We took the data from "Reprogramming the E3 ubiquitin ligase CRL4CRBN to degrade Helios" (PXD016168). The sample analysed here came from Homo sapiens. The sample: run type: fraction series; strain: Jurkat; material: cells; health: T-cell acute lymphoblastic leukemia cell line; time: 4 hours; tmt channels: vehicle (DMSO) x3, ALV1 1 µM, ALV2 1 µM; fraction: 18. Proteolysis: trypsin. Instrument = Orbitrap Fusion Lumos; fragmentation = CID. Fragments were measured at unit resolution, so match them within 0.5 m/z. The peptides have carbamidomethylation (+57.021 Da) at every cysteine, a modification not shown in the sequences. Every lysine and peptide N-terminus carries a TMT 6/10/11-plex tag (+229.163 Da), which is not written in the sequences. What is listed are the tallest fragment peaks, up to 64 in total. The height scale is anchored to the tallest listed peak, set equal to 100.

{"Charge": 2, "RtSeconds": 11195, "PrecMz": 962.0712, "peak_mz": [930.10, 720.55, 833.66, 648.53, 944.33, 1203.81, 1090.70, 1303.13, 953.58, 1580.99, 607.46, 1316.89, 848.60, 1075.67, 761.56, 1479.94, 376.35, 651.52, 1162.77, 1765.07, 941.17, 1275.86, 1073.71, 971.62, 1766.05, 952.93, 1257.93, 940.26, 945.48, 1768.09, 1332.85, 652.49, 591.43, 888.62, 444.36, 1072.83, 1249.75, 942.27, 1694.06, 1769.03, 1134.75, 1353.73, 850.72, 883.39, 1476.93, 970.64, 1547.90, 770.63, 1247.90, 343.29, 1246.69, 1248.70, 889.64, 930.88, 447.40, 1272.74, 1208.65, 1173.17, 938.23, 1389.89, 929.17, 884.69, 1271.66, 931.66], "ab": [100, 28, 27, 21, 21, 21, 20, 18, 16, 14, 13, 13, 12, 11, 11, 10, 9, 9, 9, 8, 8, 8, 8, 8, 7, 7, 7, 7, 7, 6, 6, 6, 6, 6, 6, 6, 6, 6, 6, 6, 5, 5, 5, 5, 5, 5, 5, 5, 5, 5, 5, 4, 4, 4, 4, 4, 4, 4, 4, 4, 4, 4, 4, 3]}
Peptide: LTYLLQNSLGGSAK
Estimated confidence: near certain
PTMs: only the fixed ones
Precursor error: +1.9 ppm
Matched intensity: 47%
Cleavages seen: 12 of 13
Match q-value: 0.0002
Source protein: Kinesin-like protein KIFC1 (KIFC1, Q9BW19)
Location: 620-633
Protein's organism: Homo sapiens
Residues the ladder does not order: Q6-N7
Ions assigned: 343.29 (b1) | 376.35 (y1) | 444.36 (b2) | 447.40 (y2) | 591.43 (y4) | 607.46 (b3) | 648.53 (y5) | 720.55 (b4) | 761.56 (y6) | 833.66 (b5) | 848.60 (y7) | 1072.83 (y9-18) | 1073.71 (y9-17) | 1075.67 (b7) | 1090.70 (y9) | 1134.75 (a8) | 1162.77 (b8) | 1203.81 (y10) | 1247.90 (a9) | 1257.93 (b9-18) | 1275.86 (b9) | 1316.89 (y11) | 1332.85 (b10) | 1389.89 (b11) | 1476.93 (b12) | 1479.94 (y12) | 1547.90 (b13) | 1580.99 (y13)